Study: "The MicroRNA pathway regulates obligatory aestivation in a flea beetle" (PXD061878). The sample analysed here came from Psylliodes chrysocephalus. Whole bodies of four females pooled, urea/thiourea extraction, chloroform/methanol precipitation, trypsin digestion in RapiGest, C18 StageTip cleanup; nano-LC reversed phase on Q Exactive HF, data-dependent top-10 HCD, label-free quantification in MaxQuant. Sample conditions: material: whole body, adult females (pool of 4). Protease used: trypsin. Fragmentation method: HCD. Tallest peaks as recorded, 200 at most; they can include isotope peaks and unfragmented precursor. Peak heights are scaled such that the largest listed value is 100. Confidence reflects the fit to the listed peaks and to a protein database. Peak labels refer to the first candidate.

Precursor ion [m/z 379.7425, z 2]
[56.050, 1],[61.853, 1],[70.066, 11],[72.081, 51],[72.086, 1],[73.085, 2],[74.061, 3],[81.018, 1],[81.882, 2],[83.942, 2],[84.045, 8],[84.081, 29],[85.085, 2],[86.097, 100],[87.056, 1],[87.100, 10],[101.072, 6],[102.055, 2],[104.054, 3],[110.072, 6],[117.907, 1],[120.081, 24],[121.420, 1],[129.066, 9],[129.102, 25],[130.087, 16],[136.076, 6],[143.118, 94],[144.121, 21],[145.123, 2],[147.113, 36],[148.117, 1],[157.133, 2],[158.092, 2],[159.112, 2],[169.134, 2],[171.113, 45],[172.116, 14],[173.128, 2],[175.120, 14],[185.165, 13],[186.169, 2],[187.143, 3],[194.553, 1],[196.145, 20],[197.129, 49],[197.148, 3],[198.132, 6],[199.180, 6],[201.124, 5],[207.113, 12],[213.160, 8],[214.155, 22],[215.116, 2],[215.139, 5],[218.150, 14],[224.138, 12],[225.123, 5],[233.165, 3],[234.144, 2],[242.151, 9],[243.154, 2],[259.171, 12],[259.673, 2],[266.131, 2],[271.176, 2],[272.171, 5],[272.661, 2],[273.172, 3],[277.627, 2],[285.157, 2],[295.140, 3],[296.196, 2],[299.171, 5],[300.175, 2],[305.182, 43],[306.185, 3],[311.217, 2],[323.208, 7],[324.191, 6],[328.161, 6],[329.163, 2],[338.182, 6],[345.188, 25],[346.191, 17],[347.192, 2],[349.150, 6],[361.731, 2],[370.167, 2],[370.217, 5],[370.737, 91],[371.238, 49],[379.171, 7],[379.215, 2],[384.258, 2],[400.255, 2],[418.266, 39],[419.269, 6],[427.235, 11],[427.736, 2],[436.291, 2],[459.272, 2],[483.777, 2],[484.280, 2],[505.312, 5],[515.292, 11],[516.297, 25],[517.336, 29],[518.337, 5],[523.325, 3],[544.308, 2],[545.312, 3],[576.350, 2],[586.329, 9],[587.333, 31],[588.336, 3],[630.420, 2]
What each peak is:
imm(V) 72.081
imm(V) isotope 73.085
imm(Q-NH3) 84.045
imm(K-NH3) 84.081
imm(K-NH3) isotope 85.085
imm(L/I) 86.097
imm(L/I) isotope 87.100
a1 101.072
y1-H2O 129.102
y1-NH3 130.087
y1 147.113
y1 isotope 148.117
int IV-CO 185.165
int IV-CO isotope 186.169
y2-NH3 201.124
int IV 213.160
a2 214.155
y2 218.150
b2-H2O 224.138
b2-NH3 225.123
b2 242.151
b2 isotope 243.154
y5(2+) 259.171
y5(2+) isotope 259.673
y3 305.182
y3 isotope 306.185
b3-H2O 323.208
b3-NH3 324.191
prec-H2O(2+) 370.737
prec-H2O(2+) isotope 371.238
y4-H2O 400.255
y4 418.266
y4 isotope 419.269
b4-H2O 436.291
y5 517.336
y5 isotope 518.337
b5-H2O 523.325
y6 630.420
Leading candidate: QIVLSAK
Posterior probability: 99%
Mods: none
Precursor error: +0.9 ppm
Explained intensity: 53%
Backbone bonds with an ion: 6 of 6
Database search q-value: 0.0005
Source protein: Uncharacterized protein (PSYICH_LOCUS15705, A0A9P0D7K9)
Location: 7-13
Species: Psylliodes chrysocephalus
Observed mass: 757.470 Da